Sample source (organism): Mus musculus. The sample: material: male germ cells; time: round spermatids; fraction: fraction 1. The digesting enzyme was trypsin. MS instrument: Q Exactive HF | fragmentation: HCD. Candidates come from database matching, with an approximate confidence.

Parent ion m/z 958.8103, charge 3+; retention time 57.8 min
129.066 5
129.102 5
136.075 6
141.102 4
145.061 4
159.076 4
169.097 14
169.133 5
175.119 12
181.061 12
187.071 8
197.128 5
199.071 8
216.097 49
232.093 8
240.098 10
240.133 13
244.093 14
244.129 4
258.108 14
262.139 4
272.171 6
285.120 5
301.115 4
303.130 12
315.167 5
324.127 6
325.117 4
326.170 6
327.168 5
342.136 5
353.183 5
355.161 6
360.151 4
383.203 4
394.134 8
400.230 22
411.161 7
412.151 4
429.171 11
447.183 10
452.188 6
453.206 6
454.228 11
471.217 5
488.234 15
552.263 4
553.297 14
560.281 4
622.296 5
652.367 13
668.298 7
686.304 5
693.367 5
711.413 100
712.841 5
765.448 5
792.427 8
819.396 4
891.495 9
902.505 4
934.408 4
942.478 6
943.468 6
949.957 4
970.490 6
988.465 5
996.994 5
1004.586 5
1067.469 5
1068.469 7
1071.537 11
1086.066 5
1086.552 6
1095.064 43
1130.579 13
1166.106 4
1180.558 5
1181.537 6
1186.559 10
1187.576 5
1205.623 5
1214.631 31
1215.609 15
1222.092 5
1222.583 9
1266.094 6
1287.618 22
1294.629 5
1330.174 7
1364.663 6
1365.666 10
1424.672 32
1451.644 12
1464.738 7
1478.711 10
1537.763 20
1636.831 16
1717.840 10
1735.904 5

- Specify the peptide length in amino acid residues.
  28 residues long.

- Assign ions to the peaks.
  internal PA-28 141.10 | internal SG 145.06 | internal PA 169.10 | internal PV-28 169.13 | y1 175.12 | internal PV 197.13 | b2-17 199.07 | b2 216.10 | internal SGS 232.09 | internal EQ-18 240.10 | internal PAA 240.13 | internal EQ 258.11 | b3-18 285.12 | b3 303.13 | internal PVE 326.17 | internal SPAA 327.17 | b4-18 342.14 | b4 360.15 | y3-17 383.20 | y3 400.23 | b5-18 429.17 | b5 447.18 | internal PVEQ 454.23 | internal PVEQV 553.30 | internal PVEQVV 652.37 | b8-18 668.30 | b8 686.30 | y6 711.41 | y13^2 712.84 | y9 970.49 | y18^2 996.99 | y10 1071.54 | y20-18^2 1086.07 | y20-17^2 1086.55 | y20^2 1095.06 | y21^2 1130.58 | y22^2 1166.11 | y11 1186.56 | y23-18^2 1205.62 | y23^2 1214.63 | y12 1287.62 | y26^2 1330.17 | y13 1424.67 | y14 1537.76 | y15 1636.83 | y16 1735.90

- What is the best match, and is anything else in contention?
    SQSGSPAAPVEQVVIHTDTSGDPTLPQR, very strong, 99%